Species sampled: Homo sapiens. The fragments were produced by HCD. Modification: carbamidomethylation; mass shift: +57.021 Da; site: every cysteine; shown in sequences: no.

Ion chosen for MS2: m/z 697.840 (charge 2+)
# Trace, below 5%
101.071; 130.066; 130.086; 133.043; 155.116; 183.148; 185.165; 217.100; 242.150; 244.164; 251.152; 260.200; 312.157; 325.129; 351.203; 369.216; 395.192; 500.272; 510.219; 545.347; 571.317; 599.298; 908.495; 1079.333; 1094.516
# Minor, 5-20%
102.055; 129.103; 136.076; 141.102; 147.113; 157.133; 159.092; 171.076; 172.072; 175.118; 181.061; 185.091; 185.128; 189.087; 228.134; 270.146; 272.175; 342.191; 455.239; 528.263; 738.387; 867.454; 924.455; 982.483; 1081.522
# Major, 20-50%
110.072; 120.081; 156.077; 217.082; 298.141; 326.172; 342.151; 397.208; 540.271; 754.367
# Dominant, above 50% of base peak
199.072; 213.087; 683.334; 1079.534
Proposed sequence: ESVPDLAPMLWH - 0.90
PTMs: none
Theoretical neutral mass: 1393.6700 Da
Explained intensity: 73%
From protein: CCR4-NOT transcription complex subunit 9 (CNOT9, Q92600)
Taxon: Homo sapiens
Stretches of unproven order: E1-S2, P8-M9
Labelled peaks: 156.08 (y1) | 342.15 (y2) | 455.24 (y3) | 683.33 (y5) | 754.37 (y6) | 867.45 (y7) | 982.48 (y8) | 1079.53 (y9) | 540.27 (y9++) | 217.08 (b2) | 199.07 (b2-H2O) | 298.14 (b3-H2O) | 395.19 (b4-H2O) | 510.22 (b5-H2O) | 102.06 (a1) | 189.09 (a2) | 157.13 (internal LA-CO) | 185.09 (internal PD-CO) | 185.13 (internal LA) | 213.09 (internal PD) | 312.16 (internal VPD) | 326.17 (internal PDL) | 397.21 (internal PDLA) | 528.26 (internal PMLW) | 110.07 (immonium H) | 159.09 (immonium W)